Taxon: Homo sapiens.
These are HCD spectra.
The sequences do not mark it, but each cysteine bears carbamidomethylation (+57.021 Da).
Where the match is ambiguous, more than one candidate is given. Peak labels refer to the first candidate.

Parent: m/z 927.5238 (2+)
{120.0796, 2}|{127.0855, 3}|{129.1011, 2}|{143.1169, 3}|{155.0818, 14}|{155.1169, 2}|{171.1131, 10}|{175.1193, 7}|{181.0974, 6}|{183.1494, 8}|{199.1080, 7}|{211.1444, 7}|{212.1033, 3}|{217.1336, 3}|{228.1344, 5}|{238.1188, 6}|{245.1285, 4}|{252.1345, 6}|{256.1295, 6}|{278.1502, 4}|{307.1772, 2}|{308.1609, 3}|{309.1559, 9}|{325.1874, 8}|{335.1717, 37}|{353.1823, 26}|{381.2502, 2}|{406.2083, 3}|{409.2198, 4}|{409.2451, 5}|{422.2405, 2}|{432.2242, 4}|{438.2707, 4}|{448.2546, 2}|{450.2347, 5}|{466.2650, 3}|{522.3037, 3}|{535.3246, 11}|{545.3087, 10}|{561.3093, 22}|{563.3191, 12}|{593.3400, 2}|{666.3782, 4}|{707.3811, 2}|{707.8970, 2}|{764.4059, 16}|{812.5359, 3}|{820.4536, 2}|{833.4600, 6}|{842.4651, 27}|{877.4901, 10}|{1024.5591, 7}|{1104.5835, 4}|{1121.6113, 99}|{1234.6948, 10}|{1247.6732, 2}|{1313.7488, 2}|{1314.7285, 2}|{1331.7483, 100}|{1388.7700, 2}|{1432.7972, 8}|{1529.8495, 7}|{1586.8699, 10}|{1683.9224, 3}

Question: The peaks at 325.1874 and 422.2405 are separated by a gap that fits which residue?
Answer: The gap amounts to 97.0531; the matching residue is proline (P) at residue mass 97.0528.

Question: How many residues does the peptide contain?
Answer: It contains 18 residues.

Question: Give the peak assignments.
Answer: F immonium at 120.08, internal PG-CO at 127.09, a_2+ at 143.12, internal PG at 155.08, b_2+ at 171.11, y_1+ at 175.12, internal PT-H2O at 181.10, internal IP-CO at 183.15, internal PT at 199.11, internal IP at 211.14, internal PF-CO at 217.13, internal GPT-H2O at 238.12, internal PF at 245.13, internal PGP at 252.13, internal GPT at 256.13, b_4-H2O+ at 307.18, b_4+ at 325.19, internal PGPT at 353.18, y_3+ at 409.22, internal PTPL at 409.25, b_5+ at 422.24, internal FLGN at 432.22, internal PGPTP at 450.23, y_4+ at 522.30, y_10++ at 561.31, internal PGPTPL at 563.32, y_5+ at 593.34, y_12++ at 666.38, y_6+ at 707.38, y_13-H2O++ at 707.90, y_7+ at 764.41, y_16-H2O++ at 833.46, y_16++ at 842.47, y_8+ at 877.49, y_9+ at 1024.56, y_10-NH3+ at 1104.58, y_10+ at 1121.61, y_11+ at 1234.69, y_12-H2O+ at 1313.75, b_14-H2O+ at 1314.73, y_12+ at 1331.75, y_13+ at 1432.80, y_14+ at 1529.85, y_15+ at 1586.87, y_16+ at 1683.92

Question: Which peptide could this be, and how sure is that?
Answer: GIPGPTPLPFLGNALSFR (confidence 0.90)

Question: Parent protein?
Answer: Cytochrome P450 3A7 (CYP3A7, P24462), residues 37 to 54.

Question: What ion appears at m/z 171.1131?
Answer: For m/z 171.1131, the assignment is b_2+: the first 2 residues (GI), charge 1+.

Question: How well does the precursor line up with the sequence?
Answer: That is an error of +7.1 ppm, since the calculated m/z is 927.5173.

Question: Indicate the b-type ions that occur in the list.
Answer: b2, b4 and b5.